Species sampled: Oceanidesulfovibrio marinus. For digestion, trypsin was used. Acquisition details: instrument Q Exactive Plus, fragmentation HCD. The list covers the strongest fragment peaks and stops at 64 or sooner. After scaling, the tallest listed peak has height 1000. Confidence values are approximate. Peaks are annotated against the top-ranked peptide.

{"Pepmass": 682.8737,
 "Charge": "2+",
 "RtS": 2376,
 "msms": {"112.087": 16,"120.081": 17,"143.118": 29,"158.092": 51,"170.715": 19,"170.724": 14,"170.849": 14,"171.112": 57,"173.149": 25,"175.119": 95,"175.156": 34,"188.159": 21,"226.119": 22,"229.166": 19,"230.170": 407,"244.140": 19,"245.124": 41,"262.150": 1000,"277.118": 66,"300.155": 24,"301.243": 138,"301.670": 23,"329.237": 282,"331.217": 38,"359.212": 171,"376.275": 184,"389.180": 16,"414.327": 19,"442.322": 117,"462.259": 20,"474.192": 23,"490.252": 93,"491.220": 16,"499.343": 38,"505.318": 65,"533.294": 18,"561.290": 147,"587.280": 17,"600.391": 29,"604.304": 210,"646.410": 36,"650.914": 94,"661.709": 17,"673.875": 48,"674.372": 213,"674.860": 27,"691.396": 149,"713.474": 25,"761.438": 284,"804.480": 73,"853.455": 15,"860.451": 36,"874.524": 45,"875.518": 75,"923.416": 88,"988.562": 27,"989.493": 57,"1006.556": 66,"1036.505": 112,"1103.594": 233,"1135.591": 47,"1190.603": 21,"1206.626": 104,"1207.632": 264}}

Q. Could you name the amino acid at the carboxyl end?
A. R (arginine).

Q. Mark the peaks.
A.
- 175.119: y1 +R
- 262.150: y2 +S
- 491.220: y4 +ND
- 604.304: y5 +I
- 923.416: y8 +GFD
- 1036.505: y9 +I
- 329.237: b1 +(+229.16)-V
- 442.322: b2 +I
- 499.343: b3 +G
- 646.410: b4 +F
- 761.438: b5 +D
- 874.524: b6 +I
- 988.562: b7 +N
- 1103.594: b8 +D
- 158.092: y1-NH3
- 244.140: y2-H2O
- 245.124: y2-NH3
- 474.192: y4-NH3
- 587.280: y5-NH3
- 301.243: a1
- 414.327: a2
- 143.118: int. IG-CO
- 171.112: int. IG
- 112.087: R-NH3 immonium
- 120.081: F immonium
- 230.170: intact tag

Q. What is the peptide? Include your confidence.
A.
1) (+229.16)-VIGFDINDSR (99%)
Apparently also in the isolation window: (+229.16)-EMAIWEK(+229.16), 2+, precursor 682.89. Ions: y1 376.275, b2 490.252, y2 505.318, b3 561.290, b4 674.372, y3 691.396, y4 804.480, b5 860.451, y5 875.518, b6 989.493, y6 1006.556